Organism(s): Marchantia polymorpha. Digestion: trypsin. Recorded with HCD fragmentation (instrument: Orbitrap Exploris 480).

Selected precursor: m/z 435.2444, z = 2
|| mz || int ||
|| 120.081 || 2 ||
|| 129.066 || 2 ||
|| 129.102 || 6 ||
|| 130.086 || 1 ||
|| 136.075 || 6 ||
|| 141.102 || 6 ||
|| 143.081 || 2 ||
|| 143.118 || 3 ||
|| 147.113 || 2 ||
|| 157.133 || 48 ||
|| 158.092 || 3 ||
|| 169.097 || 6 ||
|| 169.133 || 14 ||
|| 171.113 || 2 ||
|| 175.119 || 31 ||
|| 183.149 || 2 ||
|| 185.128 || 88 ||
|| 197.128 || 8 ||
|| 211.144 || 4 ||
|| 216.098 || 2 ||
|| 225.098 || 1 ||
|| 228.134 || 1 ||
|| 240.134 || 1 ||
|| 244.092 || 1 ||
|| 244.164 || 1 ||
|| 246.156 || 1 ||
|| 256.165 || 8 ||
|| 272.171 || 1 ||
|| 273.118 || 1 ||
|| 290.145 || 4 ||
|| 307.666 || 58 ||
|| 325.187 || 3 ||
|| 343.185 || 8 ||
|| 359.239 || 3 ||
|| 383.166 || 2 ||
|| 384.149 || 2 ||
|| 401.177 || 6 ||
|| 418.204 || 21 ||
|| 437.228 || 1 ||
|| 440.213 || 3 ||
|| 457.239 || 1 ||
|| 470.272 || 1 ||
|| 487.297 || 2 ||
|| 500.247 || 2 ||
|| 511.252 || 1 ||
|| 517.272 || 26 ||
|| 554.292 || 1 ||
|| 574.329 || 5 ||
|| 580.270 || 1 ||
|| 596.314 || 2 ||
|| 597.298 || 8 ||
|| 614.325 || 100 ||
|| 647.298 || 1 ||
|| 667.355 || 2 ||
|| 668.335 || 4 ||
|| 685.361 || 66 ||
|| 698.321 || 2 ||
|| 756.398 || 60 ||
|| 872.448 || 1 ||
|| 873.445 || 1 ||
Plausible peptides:
* IAAPVQDR (99%)
Modified residues: none
Backbone bonds with an ion: 7 of 7
Measured neutral mass: 868.474 Da
Residues the ladder does not order: none
Fragment annotation: 175.119 is y1, 290.145 is y2, 418.204 is y3, 517.272 is y4, 614.325 is y5, 307.666 is y5^2+, 685.361 is y6, 343.185 is y6^2+, 756.398 is y7, 185.128 is b2, 256.165 is b3, 158.092 is y1-NH3, 273.118 is y2-NH3, 401.177 is y3-NH3, 500.247 is y4-NH3, 596.314 is y5-H2O, 597.298 is y5-NH3, 667.355 is y6-H2O, 668.335 is y6-NH3, 157.133 is a2, 141.102 is internal-AP-CO, 143.081 is internal-AA, 169.097 is internal-AP, 169.133 is internal-PV-CO, 197.128 is internal-PV, 216.098 is internal-QD-CO, 228.134 is internal-VQ, 240.134 is internal-AAP, 244.092 is internal-QD, 325.187 is internal-PVQ, 440.213 is internal-PVQD